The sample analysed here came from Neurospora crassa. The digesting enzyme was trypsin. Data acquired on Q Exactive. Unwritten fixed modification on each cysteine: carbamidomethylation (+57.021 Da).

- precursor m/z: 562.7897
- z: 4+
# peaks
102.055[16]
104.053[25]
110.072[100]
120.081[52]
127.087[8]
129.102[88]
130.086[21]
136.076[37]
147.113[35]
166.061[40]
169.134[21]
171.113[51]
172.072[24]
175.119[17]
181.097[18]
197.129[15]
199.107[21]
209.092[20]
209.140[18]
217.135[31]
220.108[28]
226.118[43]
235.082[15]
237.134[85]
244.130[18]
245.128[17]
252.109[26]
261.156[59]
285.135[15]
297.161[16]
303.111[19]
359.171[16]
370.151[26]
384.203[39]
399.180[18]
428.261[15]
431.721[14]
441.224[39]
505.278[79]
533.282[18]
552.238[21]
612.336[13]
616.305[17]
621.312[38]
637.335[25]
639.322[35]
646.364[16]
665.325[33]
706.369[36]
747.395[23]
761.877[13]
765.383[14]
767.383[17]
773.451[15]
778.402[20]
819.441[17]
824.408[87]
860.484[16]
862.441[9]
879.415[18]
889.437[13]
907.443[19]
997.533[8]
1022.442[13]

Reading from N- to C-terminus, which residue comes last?
K (lysine).

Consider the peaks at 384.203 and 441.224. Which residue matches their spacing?
The spacing comes out at 57.021. That corresponds to glycine (G), residue mass 57.021.

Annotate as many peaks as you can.
102.055 = imm(E); 110.072 = imm(H); 120.081 = imm(F); 129.102 = y(1)-H2O; 130.086 = y(1)-NH3; 147.113 = y(1); 209.140 = a(2); 237.134 = b(2); 244.130 = y(2)-NH3; 261.156 = y(2); 359.171 = internal PFN; 384.203 = b(3); 441.224 = b(4); 505.278 = y(4); 552.238 = internal PSTEH; 616.305 = y(5)-H2O; 621.312 = b(6)-H2O; 639.322 = b(6); 665.325 = internal PSTEHL; 706.369 = y(12)²⁺; 747.395 = y(6); 860.484 = y(7); 997.533 = y(8)

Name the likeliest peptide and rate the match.
VHFGPTPTPSTEHLIEPFNK (very high)

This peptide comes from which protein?
Formyltetrahydrofolate deformylase (NCU09911, Q7S145), residues 54 to 73.

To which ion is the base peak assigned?
The annotation at m/z 110.072 is imm(H), which stands for the immonium ion of histidine.

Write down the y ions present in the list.
y1, y2, y4, y6, y7, y8 and y12.

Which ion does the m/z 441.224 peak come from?
That's b(4) at m/z 441.224, in other words the first 4 residues (VHFG), charge 1+.